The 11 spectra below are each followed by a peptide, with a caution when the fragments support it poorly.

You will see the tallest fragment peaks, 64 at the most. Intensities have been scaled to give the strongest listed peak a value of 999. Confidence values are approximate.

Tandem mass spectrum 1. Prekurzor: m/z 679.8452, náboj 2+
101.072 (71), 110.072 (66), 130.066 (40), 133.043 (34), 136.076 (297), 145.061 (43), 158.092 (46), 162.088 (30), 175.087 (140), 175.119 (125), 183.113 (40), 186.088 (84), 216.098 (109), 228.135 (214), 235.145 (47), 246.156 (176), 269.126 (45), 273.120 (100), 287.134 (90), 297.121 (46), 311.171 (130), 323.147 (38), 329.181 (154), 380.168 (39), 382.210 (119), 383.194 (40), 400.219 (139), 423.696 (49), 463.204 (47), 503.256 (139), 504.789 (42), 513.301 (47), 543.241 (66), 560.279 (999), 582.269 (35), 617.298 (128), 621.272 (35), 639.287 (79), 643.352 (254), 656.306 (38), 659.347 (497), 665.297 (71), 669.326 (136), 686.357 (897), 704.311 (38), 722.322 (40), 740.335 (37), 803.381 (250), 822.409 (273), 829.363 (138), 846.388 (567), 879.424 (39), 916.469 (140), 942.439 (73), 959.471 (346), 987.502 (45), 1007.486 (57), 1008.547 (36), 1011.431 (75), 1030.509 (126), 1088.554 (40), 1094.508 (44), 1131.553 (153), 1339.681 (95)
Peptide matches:
  INTALC[Carbamidomethyl]PGGK[Carbamyl]ER, very likely, 90%
Modified residues: carbamidomethylation on C6 and carbamylation on K10
Calculated monoisotopic mass: 1357.6772 Da
Precursor mass error: -1.0 ppm
Explained intensity: 43%
Ion assignments: 686.357 [y6], 846.388 [y7], 959.471 [y8], 228.135 [b2], 329.181 [b3], 1131.553 [y10], 400.219 [b4], 829.363 [y7-NH3], 669.326 [y6-NH3], 311.171 [b3-H2O], 1030.509 [y9], 175.119 [y1], 382.210 [b4-H2O], 216.098 [int. NT], 287.134 [y2-NH3], 942.439 [y8-NH3], 423.696 [y7²⁺], 513.301 [b5], 158.092 [y1-NH3], 383.194 [b4-NH3], 656.306 [b6-NH3], 133.043 [immonium C(cam)]

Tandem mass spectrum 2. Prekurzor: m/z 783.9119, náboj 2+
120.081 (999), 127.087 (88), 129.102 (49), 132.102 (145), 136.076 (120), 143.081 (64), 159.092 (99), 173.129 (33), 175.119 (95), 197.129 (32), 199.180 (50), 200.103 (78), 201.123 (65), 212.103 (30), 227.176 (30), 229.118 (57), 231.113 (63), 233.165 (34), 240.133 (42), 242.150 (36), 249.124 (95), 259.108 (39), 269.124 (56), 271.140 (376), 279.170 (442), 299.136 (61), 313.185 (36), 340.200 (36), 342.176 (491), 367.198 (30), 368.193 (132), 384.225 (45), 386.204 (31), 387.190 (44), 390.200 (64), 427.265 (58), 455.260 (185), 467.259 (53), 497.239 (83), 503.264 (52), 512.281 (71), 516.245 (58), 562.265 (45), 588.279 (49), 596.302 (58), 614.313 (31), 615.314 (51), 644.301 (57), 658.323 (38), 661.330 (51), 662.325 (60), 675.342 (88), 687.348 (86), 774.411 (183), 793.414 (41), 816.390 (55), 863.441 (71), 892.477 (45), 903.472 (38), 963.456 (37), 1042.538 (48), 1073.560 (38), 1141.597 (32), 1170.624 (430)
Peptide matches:
  AAQAIGYVGAGTVEFL, near certain, 99%
Modified residues: none
Calculated monoisotopic mass: 1565.8090 Da
Precursor mass error: +0.2 ppm
Explained intensity: 60%
Specificity: one end was not made by the enzyme
Ion assignments: 120.081 [immonium F], 342.176 [b4], 279.170 [y2], 271.140 [b3], 455.260 [b5], 774.411 [b8], 132.102 [y1], 136.076 [immonium Y], 675.342 [b7], 200.103 [int. AQ], 512.281 [b6], 201.123 [int. TV], 143.081 [b2], 390.200 [y3-H2O], 427.265 [a5], 229.118 [int. VE], 1042.538 [b12-H2O], 892.477 [y9], 384.225 [int. AQAI], 793.414 [y8], 658.323 [b7-NH3], 242.150 [int. AIG], 313.185 [int. QAI], 173.129 [int. TV-CO], 1141.597 [b13-H2O]

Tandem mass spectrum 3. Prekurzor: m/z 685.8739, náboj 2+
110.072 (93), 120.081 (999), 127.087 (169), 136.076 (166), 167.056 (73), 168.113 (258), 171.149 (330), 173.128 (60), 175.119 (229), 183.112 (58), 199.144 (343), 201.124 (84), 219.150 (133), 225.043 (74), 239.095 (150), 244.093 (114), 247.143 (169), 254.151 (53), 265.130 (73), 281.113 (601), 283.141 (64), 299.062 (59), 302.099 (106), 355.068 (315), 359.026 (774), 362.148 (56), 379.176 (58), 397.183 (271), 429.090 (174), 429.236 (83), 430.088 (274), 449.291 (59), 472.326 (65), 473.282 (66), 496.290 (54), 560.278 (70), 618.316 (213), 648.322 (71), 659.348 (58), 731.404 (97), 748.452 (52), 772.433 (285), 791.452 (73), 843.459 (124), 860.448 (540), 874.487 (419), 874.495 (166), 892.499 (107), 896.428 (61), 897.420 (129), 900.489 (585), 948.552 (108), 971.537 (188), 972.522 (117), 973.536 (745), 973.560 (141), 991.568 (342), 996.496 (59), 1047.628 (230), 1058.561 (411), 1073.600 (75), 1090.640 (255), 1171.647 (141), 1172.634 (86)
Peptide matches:
  VLVHGNK[Carbamyl]TVVFD, toss-up, 40%
Ion assignments: 120.081 [immonium F], 281.113 [y2], 874.487 [b8-H2O], 991.568 [b9], 1090.640 [b10], 973.560 [b9-H2O], 892.499 [b8], 110.072 [immonium H], 791.452 [b7], 449.291 [b4], 496.290 [b9²⁺]

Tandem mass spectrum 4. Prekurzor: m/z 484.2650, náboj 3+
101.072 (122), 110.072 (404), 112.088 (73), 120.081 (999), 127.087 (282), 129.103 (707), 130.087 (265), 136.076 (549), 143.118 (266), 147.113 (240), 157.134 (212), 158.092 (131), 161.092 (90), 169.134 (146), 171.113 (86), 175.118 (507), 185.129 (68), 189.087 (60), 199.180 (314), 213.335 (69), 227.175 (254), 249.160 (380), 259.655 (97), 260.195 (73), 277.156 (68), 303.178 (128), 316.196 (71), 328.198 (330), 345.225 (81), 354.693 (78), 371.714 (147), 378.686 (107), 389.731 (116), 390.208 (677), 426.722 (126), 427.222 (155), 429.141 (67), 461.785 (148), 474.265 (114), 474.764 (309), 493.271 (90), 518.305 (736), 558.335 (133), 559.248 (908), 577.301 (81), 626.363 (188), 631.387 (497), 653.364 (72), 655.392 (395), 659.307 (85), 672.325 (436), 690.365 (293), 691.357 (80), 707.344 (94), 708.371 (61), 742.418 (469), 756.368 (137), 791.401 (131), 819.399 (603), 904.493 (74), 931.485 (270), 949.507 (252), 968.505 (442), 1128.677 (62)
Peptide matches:
  REGTDLFLKSGAR at M+1, near certain, 99%
Modified residues: none
Calculated monoisotopic mass: 1448.7736 Da
Explained intensity: 39%
Ion assignments: 120.081 [immonium F], 559.248 [b5], 518.305 [y5], 390.208 [y4], 819.399 [b7], 175.118 [y1], 631.387 [y6], 672.325 [b6], 791.401 [a7], 158.092 [y1-NH3], 303.178 [y3], 389.731 [y7²⁺], 259.655 [y5²⁺], 112.088 [immonium R-NH3], 316.196 [y6²⁺]

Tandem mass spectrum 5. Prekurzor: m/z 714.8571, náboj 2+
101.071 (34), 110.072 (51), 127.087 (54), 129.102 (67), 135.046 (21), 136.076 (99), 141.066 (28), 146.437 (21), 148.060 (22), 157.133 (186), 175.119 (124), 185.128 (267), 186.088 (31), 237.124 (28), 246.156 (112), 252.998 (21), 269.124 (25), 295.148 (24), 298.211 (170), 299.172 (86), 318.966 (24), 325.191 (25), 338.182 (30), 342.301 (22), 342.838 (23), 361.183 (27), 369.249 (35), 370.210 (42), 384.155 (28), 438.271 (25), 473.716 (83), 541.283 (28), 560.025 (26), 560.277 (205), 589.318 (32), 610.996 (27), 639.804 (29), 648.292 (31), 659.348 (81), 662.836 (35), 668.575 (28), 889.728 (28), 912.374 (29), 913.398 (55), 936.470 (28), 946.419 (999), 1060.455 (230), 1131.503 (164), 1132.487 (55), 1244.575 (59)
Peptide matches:
  AIIANPNSSAEE[Carbamidomethyl]R, likely, 70%
Ion assignments: 946.419 [y8], 185.128 [b2], 1060.455 [y9], 157.133 [a2], 298.211 [b3], 1131.503 [y10], 175.119 [y1], 299.172 [int. IAN], 473.716 [y8²⁺], 1244.575 [y11], 369.249 [b4], 186.088 [int. AN], 648.292 [y5], 361.183 [y2]

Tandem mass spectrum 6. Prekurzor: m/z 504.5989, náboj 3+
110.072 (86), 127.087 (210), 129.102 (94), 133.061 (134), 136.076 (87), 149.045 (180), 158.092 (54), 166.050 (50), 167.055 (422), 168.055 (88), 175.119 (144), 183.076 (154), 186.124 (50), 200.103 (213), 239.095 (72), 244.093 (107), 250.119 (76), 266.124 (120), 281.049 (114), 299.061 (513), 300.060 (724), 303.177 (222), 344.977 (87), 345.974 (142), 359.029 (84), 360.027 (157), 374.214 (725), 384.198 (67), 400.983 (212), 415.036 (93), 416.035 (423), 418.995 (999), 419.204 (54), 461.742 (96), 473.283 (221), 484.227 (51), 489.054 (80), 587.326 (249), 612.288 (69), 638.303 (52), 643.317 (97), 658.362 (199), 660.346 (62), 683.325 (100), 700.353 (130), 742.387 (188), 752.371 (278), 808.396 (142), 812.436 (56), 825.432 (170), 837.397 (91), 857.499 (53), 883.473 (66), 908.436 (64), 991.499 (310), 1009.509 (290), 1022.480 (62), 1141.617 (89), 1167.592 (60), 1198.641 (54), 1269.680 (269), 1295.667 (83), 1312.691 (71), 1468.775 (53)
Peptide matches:
  AQAGHFAK[Carbamyl]ANVAAGR, very likely, 90%
Modified residues: carbamylation on K8
Calculated monoisotopic mass: 1510.7753 Da
Precursor mass error: -0.3 ppm
Explained intensity: 29%
Ion assignments: 374.214 [y4], 587.326 [y6], 303.177 [y3], 473.283 [y5], 200.103 [b2], 658.362 [y7], 183.076 [b2-NH3], 175.119 [y1], 266.124 [int. AGH], 683.325 [b7], 837.397 [b8-NH3], 110.072 [immonium H], 1295.667 [y13-NH3], 1312.691 [y13], 612.288 [b6], 883.473 [y9-NH3], 908.436 [b9-NH3], 1022.480 [b10-NH3], 1167.592 [y11-NH3], 812.436 [y8-NH3], 419.204 [b8-NH3²⁺], 158.092 [y1-NH3]

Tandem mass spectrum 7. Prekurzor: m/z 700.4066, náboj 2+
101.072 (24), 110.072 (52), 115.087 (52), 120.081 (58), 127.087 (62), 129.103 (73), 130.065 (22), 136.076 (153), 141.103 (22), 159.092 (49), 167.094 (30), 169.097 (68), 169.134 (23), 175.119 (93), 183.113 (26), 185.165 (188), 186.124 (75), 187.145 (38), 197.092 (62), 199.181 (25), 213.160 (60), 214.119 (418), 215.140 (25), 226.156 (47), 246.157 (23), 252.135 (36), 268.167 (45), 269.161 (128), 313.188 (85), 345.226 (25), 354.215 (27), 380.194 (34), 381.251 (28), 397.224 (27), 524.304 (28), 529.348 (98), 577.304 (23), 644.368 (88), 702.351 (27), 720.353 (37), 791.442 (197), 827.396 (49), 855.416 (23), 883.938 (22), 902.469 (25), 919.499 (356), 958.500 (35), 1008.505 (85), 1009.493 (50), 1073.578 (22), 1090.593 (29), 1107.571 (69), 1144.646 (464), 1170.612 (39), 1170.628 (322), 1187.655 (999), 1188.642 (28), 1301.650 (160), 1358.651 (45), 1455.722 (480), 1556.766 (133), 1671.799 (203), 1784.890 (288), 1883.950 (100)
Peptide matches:
  LVPK[Carbamyl]QFDALVAR, very likely, 90%
Modified residues: carbamylation on K4
Calculated monoisotopic mass: 1398.7983 Da
Precursor mass error: +0.2 ppm
Explained intensity: 39%
Ion assignments: 1187.655 [y10], 919.499 [y8], 1170.628 [y10-NH3], 791.442 [y7], 185.165 [a2], 529.348 [y5], 175.119 [y1], 644.368 [y6], 213.160 [b2], 120.081 [immonium F], 1090.593 [y9], 902.469 [y8-NH3], 345.226 [y3], 101.072 [immonium Q], 246.157 [y2], 1073.578 [y9-NH3]

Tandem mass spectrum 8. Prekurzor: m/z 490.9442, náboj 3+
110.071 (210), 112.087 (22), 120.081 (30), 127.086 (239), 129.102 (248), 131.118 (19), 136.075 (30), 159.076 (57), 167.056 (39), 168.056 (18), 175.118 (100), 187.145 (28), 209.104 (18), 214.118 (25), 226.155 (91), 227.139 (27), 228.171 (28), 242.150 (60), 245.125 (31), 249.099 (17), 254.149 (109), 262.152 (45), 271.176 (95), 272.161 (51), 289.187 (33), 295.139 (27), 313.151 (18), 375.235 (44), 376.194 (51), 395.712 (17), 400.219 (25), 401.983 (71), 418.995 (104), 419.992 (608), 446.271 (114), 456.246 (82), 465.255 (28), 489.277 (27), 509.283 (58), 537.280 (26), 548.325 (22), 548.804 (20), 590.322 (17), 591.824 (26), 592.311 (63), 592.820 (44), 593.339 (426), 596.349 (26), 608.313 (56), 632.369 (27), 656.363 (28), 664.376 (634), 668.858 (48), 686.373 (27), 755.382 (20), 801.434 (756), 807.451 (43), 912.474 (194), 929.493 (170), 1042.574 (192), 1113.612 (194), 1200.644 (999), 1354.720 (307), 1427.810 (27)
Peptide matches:
  VK[Carbamyl]SALQHAFALSR, very likely, 90%
Modified residues: carbamylation on K2
Calculated monoisotopic mass: 1469.8103 Da
Precursor mass error: +0.3 ppm
Explained intensity: 74%
Ion assignments: 1200.644 [y11], 801.434 [y7], 664.376 [y6], 593.339 [y5], 1354.720 [y12-NH3], 127.086 [b2-H2O²⁺], 110.071 [immonium H], 912.474 [y8-NH3], 1113.612 [y10], 1042.574 [y9], 929.493 [y8], 446.271 [y4], 254.149 [b2-NH3], 175.118 [y1], 271.176 [b2], 456.246 [y8-H2O²⁺], 592.311 [y11-NH3²⁺], 242.150 [int. LQ], 159.076 [int. SA], 272.161 [int. SAL], 262.152 [y2], 375.235 [y3], 807.451 [b7], 245.125 [y2-NH3], 120.081 [immonium F], 465.255 [y8²⁺], 686.373 [y12²⁺], 591.824 [y11-H2O²⁺], 400.219 [int. SALQ], 112.087 [immonium R-NH3], 209.104 [int. HA], 395.712 [b7-NH3²⁺]

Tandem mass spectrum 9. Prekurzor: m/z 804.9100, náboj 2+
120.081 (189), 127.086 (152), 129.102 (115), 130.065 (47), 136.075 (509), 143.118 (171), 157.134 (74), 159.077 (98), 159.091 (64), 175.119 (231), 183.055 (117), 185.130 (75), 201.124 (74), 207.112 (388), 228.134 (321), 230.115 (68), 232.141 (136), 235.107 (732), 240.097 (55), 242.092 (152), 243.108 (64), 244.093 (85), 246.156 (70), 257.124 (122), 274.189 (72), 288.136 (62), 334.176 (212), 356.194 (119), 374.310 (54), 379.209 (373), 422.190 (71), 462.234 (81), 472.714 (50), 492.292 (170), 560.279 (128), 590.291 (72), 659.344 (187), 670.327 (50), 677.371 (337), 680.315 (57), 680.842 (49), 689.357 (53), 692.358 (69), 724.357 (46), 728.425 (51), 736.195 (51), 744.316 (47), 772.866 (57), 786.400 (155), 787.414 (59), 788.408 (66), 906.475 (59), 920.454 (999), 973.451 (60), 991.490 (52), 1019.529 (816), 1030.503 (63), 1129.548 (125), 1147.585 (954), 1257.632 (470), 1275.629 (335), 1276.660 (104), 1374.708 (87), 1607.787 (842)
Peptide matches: unknown

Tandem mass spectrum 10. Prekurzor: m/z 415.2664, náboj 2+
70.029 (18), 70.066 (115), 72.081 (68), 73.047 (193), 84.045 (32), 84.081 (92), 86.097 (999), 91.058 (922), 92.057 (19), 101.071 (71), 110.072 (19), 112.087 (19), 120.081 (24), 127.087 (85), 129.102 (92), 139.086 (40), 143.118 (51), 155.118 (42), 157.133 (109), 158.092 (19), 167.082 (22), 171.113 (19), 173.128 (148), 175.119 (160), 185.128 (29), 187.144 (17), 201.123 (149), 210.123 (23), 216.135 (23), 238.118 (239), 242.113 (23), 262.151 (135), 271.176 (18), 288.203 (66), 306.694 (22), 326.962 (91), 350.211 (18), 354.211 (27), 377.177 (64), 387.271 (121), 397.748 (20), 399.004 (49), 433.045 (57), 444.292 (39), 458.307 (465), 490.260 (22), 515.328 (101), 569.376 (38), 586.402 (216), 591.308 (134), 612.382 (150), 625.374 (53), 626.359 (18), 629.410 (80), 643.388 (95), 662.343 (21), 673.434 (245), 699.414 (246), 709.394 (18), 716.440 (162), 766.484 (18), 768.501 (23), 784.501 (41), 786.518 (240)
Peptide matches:
  LSK[Carbamyl]AVLR, very likely, 85%
  ISK[Carbamyl]AVIR, long shot, 5%
Leucine and isoleucine cannot be told apart here.
Modified residues: carbamylation on K3
Calculated monoisotopic mass: 828.5181 Da
Precursor mass error: +0.1 ppm
Explained intensity: 43%
Ion assignments (top candidate): 86.097 [immonium L/I], 458.307 [y4], 699.414 [y6-NH3], 716.440 [y6], 175.119 [y1], 612.382 [y5-NH3], 201.123 [b2], 173.128 [a2], 387.271 [y3], 629.410 [y5], 72.081 [immonium V], 288.203 [y2], 143.118 [int. AV-CO], 354.211 [b3-H2O], 306.694 [y5-NH3²⁺], 158.092 [y1-NH3], 171.113 [int. AV], 112.087 [immonium R-NH3], 350.211 [y6-NH3²⁺], 271.176 [y2-NH3]

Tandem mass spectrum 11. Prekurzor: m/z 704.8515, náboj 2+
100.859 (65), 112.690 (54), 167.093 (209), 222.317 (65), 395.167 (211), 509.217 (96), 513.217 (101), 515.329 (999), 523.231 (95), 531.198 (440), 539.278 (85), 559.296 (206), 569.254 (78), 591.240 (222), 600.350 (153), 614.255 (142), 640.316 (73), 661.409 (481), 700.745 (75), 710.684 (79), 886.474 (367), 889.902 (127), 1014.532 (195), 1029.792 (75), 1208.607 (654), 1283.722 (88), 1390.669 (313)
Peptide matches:
  EAH[Carbamidomethyl]QGSAAPVTQR, long shot, 35%
Ion assignments: 1208.607 [y11], 886.474 [y9], 395.167 [b3], 1014.532 [y10], 600.350 [y5], 523.231 [b4], 640.316 [y12²⁺]

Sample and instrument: The sample material stems from Pseudomonas aeruginosa BWHPSA046. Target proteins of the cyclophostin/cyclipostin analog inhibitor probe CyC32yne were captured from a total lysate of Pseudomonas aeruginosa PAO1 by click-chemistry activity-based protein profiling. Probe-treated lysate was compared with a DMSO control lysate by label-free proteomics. The enzyme used for digestion was trypsin. Instrument = Q Exactive Plus. Where isotope peaks gave a fragment's charge, it was converted to its singly charged m/z.